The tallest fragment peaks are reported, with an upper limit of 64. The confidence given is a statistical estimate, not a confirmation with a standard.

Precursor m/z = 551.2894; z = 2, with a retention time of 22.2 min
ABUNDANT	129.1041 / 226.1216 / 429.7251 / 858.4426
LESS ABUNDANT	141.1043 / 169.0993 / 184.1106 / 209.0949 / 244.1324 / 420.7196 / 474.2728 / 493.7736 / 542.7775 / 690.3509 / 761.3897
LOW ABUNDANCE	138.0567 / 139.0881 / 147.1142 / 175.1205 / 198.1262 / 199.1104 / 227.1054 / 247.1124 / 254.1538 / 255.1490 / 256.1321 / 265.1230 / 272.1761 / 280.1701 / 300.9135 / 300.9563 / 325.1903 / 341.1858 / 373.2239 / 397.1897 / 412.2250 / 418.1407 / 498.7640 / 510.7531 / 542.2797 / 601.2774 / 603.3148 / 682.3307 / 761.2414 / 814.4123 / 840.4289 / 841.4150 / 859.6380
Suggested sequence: DKPASETTPR, 0.99
Mods: none
Theoretical neutral mass: 1100.5462 Da
Explained intensity: 75%
Bonds covered: 9 of 9
From protein: S1 domain-containing RNA-binding protein (RAK27_04210, A0AAW9JZX4)
Peptide ends: one end was not made by the enzyme
What each peak is: 141.1043 -> PA-CO internal | 169.0993 -> PA internal | 175.1205 -> y1 | 199.1104 -> TP internal | 226.1216 -> b2-H2O | 227.1054 -> b2-NH3 | 244.1324 -> b2 | 255.1490 -> y2-NH3 | 256.1321 -> PAS internal | 272.1761 -> y2 | 341.1858 -> b3 | 373.2239 -> y3 | 412.2250 -> b4 | 420.7196 -> y8-H2O^2 | 429.7251 -> y8^2 | 474.2728 -> y4 | 493.7736 -> y9^2 | 542.2797 -> prec-H2O^2 | 542.7775 -> prec-NH3^2 | 603.3148 -> y5 | 690.3509 -> y6 | 761.3897 -> y7 | 840.4289 -> y8-H2O | 841.4150 -> y8-NH3 | 858.4426 -> y8

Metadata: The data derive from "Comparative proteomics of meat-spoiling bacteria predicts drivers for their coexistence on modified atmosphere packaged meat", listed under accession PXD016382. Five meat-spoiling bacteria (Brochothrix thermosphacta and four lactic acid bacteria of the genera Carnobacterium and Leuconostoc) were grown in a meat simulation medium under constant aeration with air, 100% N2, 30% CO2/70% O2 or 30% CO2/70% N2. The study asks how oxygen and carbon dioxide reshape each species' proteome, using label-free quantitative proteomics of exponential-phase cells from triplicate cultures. Recorded for this sample: material: bacterial cells; medium: meat simulation medium; time: exponential growth phase. The digesting enzyme was trypsin. Recorded with HCD fragmentation (instrument: Q Exactive HF-X).